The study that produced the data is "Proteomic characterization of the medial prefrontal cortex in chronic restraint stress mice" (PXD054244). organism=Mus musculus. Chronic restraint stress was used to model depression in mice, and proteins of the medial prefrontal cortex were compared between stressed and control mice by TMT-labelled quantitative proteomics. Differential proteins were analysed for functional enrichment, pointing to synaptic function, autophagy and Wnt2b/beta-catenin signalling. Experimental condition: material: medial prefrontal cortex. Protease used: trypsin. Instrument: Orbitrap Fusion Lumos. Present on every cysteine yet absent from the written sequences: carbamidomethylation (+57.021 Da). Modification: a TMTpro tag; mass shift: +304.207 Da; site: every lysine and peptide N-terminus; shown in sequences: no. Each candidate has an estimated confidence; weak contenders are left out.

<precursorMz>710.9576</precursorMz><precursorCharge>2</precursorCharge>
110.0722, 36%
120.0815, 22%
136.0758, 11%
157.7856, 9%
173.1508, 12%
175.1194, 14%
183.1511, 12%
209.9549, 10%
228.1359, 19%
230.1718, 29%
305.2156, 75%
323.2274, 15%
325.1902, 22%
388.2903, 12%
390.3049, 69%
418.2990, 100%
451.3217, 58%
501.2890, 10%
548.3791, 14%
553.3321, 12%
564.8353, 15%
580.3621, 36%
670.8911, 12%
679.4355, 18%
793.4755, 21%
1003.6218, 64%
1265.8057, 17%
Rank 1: IPLNVEK
Chance of being right: 98%
Modified residues: only the fixed ones
Chemical formula: C53[13C]14H115N11[15N]4O17
Matched intensity: 65%
Protein: Acetyl-CoA carboxylase 1 (Acaca, Q5SWU9)
Position in protein: 909-915
Species: Mus musculus
Residues whose order the peaks leave open: P2-L3
Explained peaks:
y1	451.3217
y2	580.3621
y3	679.4355
y4	793.4755
y6	1003.6218
b1	418.2990
a1	390.3049
int LN	228.1359
int PLN	325.1902
intact tag	305.2156